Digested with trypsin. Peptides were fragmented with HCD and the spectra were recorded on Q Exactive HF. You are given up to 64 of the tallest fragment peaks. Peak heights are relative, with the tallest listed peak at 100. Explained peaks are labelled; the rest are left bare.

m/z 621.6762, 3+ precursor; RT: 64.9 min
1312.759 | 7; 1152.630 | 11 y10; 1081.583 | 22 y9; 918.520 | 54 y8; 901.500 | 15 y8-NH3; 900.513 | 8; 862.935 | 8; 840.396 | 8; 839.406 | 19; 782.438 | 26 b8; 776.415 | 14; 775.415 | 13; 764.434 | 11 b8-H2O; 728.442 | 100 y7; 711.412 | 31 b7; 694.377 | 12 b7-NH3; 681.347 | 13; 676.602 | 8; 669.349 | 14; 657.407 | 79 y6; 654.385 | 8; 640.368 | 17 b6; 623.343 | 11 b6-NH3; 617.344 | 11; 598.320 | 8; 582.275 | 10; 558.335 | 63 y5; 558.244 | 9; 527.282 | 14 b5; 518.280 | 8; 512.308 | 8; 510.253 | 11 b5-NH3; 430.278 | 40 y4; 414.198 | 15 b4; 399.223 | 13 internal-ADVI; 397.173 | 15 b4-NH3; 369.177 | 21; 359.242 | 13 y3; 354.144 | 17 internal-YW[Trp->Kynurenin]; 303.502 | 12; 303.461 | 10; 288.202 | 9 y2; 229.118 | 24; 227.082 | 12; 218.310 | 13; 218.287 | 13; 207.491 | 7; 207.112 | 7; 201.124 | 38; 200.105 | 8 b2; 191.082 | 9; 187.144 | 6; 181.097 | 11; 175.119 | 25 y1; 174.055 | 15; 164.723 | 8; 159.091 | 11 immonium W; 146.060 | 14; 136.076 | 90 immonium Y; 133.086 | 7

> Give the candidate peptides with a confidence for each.
QADVILAAYW[Trp->Kynurenin]AVQAALR (fairly high, 90%)

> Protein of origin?
LD30448p (CG10576, Q5U0Z2), residues 139 to 155 (not unique: other genes encoding it, 1).